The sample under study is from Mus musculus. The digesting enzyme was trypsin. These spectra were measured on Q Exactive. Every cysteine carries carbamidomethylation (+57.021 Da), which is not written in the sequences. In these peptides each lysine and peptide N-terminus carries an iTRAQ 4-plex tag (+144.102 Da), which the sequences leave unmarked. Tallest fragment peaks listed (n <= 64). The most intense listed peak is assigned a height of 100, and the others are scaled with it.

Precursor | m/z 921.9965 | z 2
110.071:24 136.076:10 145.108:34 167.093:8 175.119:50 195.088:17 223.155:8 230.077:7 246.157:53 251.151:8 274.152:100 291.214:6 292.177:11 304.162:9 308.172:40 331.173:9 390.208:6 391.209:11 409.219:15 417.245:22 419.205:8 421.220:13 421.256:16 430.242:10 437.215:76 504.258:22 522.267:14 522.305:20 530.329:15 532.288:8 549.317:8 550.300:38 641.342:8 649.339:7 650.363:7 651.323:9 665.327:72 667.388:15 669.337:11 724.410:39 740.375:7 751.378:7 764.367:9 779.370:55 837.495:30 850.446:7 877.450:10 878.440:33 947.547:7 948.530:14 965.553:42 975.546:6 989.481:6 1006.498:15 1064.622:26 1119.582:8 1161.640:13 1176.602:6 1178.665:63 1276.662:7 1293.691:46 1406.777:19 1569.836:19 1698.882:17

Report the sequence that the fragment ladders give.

Converting the precursor at m/z 921.9965 (2+) to neutral mass gives 1841.978 Da.

For the y series, read from the C-terminus and start from water plus a proton (19.018):
y1 175.119: +156.101 = R
y2 304.162: +129.043 = E
y3 417.245: +113.083 = L/I
y4 530.329: +113.084 = L/I
y5 667.388: +137.059 = H
y6 724.410: +57.022 = G
y7 837.495: +113.085 = L/I
y8 965.553: +128.058 = Q
y9 1064.622: +99.069 = V
y10 1178.665: +114.043 = N
y11 1293.691: +115.026 = D
y12 1406.777: +113.086 = L/I
y13 1569.836: +163.059 = Y
Interval from the last y ion to the full peptide (MH+): 273.15 = E with the terminal +144.10

Stepping through the b ions from the N-terminus, beginning from a proton (1.007):
b1 274.152: +273.145 = E with the terminal +144.10
b2 437.215: +163.063 = Y
b3 550.300: +113.085 = L/I
b4 665.327: +115.027 = D
b5 779.370: +114.043 = N
b6 878.440: +99.070 = V
b7 1006.498: +128.058 = Q
b8 1119.582: +113.084 = L/I
b9 1176.602: +57.020 = G

The match is the peptide EYLDNVQLGHILER. Its calculated mass is 1841.976 Da. The masses do not tell L from I, so that choice is not read from the ladders.

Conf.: near certain
Labelled peaks: 110.071 H immonium, 136.076 Y immonium, 145.108 tag ion, 167.093 int GH-CO, 175.119 y1, 195.088 int GH, 223.155 int HI-CO, 230.077 int DN, 246.157 a1, 251.151 int HI, 274.152 b1, 304.162 y2, 308.172 int LGH, 409.219 a2, 417.245 y3, 419.205 b2-H2O, 421.256 int LGHI, 437.215 b2, 522.305 a3, 530.329 y4, 532.288 b3-H2O, 550.300 b3, 650.363 y5-NH3, 665.327 b4, 667.388 y5, 724.410 y6, 751.378 a5, 779.370 b5, 837.495 y7, 850.446 a6, 878.440 b6, 947.547 y8-H2O, 948.530 y8-NH3, 965.553 y8, 1006.498 b7, 1064.622 y9, 1119.582 b8, 1161.640 y10-NH3, 1176.602 b9, 1178.665 y10, 1276.662 y11-NH3, 1293.691 y11, 1406.777 y12, 1569.836 y13